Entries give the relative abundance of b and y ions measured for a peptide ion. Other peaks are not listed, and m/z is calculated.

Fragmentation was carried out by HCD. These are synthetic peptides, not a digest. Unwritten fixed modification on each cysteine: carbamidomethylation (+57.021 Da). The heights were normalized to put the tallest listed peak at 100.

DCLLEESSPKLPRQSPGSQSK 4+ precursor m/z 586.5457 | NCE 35
[
147.113 / 78.03 <y1>
225.121 / 2.00 <y4²⁺>
234.145 / 22.79 <y2>
276.065 / 100.00 <b2>
362.203 / 2.46 <y3>
389.149 / 14.15 <b3>
470.600 / 15.23 <y13³⁺>
499.611 / 6.89 <y14³⁺>
528.622 / 6.51 <y15³⁺>
536.281 / 24.99 <y10²⁺>
571.636 / 17.81 <y16³⁺>
592.823 / 13.72 <y11²⁺>
603.310 / 17.11 <y6>
614.650 / 39.21 <y17³⁺>
652.345 / 46.02 <y18³⁺>
656.870 / 10.20 <y12²⁺>
690.039 / 14.66 <y19³⁺>
705.397 / 53.22 <y13²⁺>
748.913 / 19.63 <y14²⁺>
792.429 / 37.21 <y15²⁺>
856.950 / 34.40 <y16²⁺>
921.471 / 33.01 <y17²⁺>
978.013 / 4.60 <y18²⁺>
1071.554 / 9.27 <y10>
1184.638 / 3.75 <y11>
]

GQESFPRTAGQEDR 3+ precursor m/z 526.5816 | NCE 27
[
175.119 / 2.42 <y1>
186.087 / 18.64 <b2>
290.146 / 2.73 <y2>
315.130 / 2.91 <b3>
402.162 / 0.24 <b4>
419.188 / 0.75 <y3>
466.731 / 1.61 <y8²⁺>
515.257 / 35.28 <y9²⁺>
516.249 / 2.81 <b10²⁺>
547.247 / 0.69 <y4>
580.278 / 0.23 <b11²⁺>
588.791 / 12.82 <y10²⁺>
604.269 / 2.31 <y5>
632.307 / 48.97 <y11²⁺>
675.306 / 0.72 <y6>
696.829 / 100.00 <y12²⁺>
776.353 / 0.59 <y7>
974.469 / 0.32 <b9>
]

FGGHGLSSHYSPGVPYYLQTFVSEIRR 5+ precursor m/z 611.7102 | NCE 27
[
175.119 / 3.83 <y1>
205.097 / 0.46 <b2>
222.656 / 0.87 <y3²⁺>
287.177 / 0.39 <y4²⁺>
330.693 / 0.99 <y5²⁺>
377.505 / 0.92 <b11³⁺>
379.212 / 0.53 <y9³⁺>
380.227 / 1.82 <y6²⁺>
399.178 / 2.02 <b4>
416.907 / 1.64 <y10³⁺>
428.863 / 0.76 <b13³⁺>
440.707 / 2.42 <b9²⁺>
444.304 / 0.99 <y3>
453.761 / 5.86 <y7²⁺>
456.199 / 0.64 <b5>
471.261 / 2.05 <y11³⁺>
494.237 / 8.54 <b15³⁺>
504.285 / 21.52 <y8²⁺>
522.238 / 4.33 <b10²⁺>
557.967 / 100.00 <y13³⁺>
565.754 / 18.46 <b11²⁺>
568.315 / 46.07 <y9²⁺>
590.989 / 0.80 <y14³⁺>
614.281 / 2.00 <b12²⁺>
624.857 / 42.04 <y10²⁺>
642.791 / 62.60 <b13²⁺>
660.379 / 1.43 <y5>
683.327 / 3.95 <b19³⁺>
692.326 / 66.55 <b14²⁺>
706.388 / 54.35 <y11²⁺>
740.852 / 2.84 <b15²⁺>
771.399 / 0.76 <y19³⁺>
787.920 / 23.47 <y12²⁺>
822.384 / 12.63 <b16²⁺>
836.446 / 28.64 <y13²⁺>
880.406 / 1.04 <b9>
903.915 / 3.65 <b17²⁺>
1043.469 / 2.22 <b10>
1130.501 / 3.96 <b11>
1383.644 / 1.45 <b14>
]

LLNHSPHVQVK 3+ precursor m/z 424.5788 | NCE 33
[
147.113 / 71.88 <y1>
227.175 / 29.81 <b2>
246.181 / 34.50 <y2>
305.687 / 14.23 <y5²⁺>
354.214 / 9.69 <y6²⁺>
374.240 / 25.95 <y3>
397.730 / 18.21 <y7²⁺>
400.214 / 37.43 <b7²⁺>
449.748 / 21.07 <b8²⁺>
466.259 / 82.62 <y8²⁺>
473.308 / 36.30 <y4>
513.778 / 29.15 <b9²⁺>
523.281 / 100.00 <y9²⁺>
563.312 / 18.90 <b10²⁺>
565.309 / 9.86 <b5>
579.823 / 60.79 <y10²⁺>
610.367 / 25.10 <y5>
707.420 / 89.01 <y6>
794.452 / 58.06 <y7>
931.511 / 11.24 <y8>
]

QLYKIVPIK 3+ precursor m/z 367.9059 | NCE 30
[
147.113 / 56.01 <y1>
179.128 / 12.71 <y3²⁺>
228.663 / 0.82 <y4²⁺>
242.150 / 4.13 <b2>
260.197 / 25.83 <y2>
357.250 / 100.00 <y3>
405.213 / 3.07 <b3>
430.784 / 1.83 <y7²⁺>
456.318 / 18.92 <y4>
533.308 / 1.83 <b4>
569.402 / 8.00 <y5>
646.392 / 3.28 <b5>
697.497 / 5.18 <y6>
]